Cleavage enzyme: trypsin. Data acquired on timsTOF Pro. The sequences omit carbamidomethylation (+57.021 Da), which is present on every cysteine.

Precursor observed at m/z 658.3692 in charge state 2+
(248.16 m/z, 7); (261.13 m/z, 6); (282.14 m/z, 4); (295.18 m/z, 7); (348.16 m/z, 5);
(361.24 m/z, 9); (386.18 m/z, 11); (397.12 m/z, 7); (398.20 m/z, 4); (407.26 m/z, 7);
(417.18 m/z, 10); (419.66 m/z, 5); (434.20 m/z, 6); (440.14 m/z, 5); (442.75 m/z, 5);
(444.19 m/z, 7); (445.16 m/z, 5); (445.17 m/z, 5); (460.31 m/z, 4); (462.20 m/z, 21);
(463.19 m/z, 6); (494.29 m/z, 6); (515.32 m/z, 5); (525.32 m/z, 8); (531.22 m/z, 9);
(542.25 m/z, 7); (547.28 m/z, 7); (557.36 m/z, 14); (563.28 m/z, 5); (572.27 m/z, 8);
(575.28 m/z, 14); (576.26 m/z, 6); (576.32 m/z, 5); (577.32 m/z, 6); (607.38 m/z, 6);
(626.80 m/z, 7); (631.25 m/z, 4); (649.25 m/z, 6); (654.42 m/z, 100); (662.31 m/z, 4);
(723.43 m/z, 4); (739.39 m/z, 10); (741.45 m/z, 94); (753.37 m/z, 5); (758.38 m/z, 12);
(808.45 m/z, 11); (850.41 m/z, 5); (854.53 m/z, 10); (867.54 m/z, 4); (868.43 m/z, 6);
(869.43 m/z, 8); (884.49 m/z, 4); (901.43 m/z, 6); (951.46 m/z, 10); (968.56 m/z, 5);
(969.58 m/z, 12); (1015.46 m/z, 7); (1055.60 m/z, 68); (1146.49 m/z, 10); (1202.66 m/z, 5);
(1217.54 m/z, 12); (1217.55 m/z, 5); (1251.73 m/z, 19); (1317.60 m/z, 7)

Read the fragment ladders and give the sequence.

Given a precursor m/z of 658.3692 and a charge of 2+, the neutral mass equals 1314.724 Da.

The y ions, taken from the C-terminus, build up from water plus a proton (19.018):
y2 248.16: +229.14 = tentatively K + T, order unknown
y3 361.24: +113.08 = L/I
y4 460.31: +99.07 = V
y5 557.36: +97.05 = P
y6 654.42: +97.06 = P
y7 741.45: +87.03 = S
y8 854.53: +113.08 = L/I
y9 968.56: +114.03 = N
y10 1055.60: +87.04 = S
Final y -> MH+: 260.13 = tentatively L/I + M(+15.99), or P + Y, order unknown

b ladder from the N-terminus, baseline proton = 1.007:
b2 261.13: +260.12 = tentatively L/I + M(+15.99), or P + Y, order unknown
b3 348.16: +87.03 = S
b4 462.20: +114.04 = N
b5 575.28: +113.08 = L/I
b6 662.31: +87.03 = S

From these steps alone: <260.12>SNLSPPVL<229.14>. Each L may be isoleucine.

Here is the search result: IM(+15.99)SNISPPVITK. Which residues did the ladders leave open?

Gap 260.12 -> IM(+15.99) (260.119)
Gap 229.14 -> TK (229.143)
Peptide mass: 1314.722 Da (calculated).

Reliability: 99%
Identified fragments: {"y2": 248.16, "b2": 261.13, "b3": 348.16, "y3": 361.24, "b4-CH4SO": 398.20, "internal-PPVI": 407.26, "b4-H2O": 444.19, "b4-NH3": 445.17, "y4": 460.31, "b4": 462.20, "a5": 547.28, "y5": 557.36, "b5": 575.28, "y6": 654.42, "b6": 662.31, "y7-H2O": 723.43, "y7": 741.45, "y8": 854.53, "y9": 968.56, "y10": 1055.60}